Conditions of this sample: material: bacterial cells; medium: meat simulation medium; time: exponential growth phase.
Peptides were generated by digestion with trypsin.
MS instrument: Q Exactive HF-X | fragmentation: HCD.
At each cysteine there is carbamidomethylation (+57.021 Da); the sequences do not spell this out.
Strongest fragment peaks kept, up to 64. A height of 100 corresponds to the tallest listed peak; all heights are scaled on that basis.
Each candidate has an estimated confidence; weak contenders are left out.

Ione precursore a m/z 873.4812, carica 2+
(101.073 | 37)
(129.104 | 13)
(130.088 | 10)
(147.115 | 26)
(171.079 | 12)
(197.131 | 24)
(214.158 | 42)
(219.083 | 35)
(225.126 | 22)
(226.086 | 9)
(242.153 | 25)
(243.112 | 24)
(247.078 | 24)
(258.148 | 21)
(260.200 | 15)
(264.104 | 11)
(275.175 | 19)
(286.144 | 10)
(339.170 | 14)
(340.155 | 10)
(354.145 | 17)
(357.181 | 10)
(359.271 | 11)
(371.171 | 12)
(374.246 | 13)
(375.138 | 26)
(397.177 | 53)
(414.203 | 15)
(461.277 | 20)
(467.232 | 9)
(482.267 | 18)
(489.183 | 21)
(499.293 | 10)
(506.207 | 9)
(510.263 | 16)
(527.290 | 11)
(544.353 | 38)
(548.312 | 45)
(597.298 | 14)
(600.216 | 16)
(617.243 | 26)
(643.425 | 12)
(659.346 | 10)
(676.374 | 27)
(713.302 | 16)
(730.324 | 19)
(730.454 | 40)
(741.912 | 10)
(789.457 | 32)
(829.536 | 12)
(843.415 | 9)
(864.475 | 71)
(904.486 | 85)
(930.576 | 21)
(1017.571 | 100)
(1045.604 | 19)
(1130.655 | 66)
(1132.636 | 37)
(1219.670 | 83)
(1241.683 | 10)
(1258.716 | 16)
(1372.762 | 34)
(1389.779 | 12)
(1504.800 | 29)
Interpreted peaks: y1 +K = 147.115 | y2 +L = 260.200 | y3 +V = 359.271 | y5 +GQ = 544.353 | y6 +V = 643.425 | y7 +S = 730.454 | y9 +TV = 930.576 | y10 +D = 1045.604 | y11 +S = 1132.636 | y12 +S = 1219.670 | y14 +GL = 1389.779 | y15 +N[Deamidated] = 1504.800 | b2 +QL = 242.153 | b3 +N[Deamidated] = 357.181 | b4 +G = 414.203 | b5 +L = 527.290 | y1-18 = 129.104 | y1-17 = 130.088 | y14-17 = 1372.762 | b2-17 = 225.126 | b3-18 = 339.170 | b3-17 = 340.155 | b4-17 = 397.177 | b5-17 = 510.263 | b6-17 = 597.298 | a1 = 101.073 | a2 = 214.158 | a5 = 499.293 | prec-18(2+) = 864.475 | int GLS = 258.148 | int LN[Deamidated]G = 286.144
Rank 1: QLN[Deamidated]GLSSDTVSVGQVLK
Match confidence: very high, 99%
Mods: deamidation on N3
Calculated mass: 1744.9207 Da
Error: +15.5 ppm
Share of listed intensity explained: 49%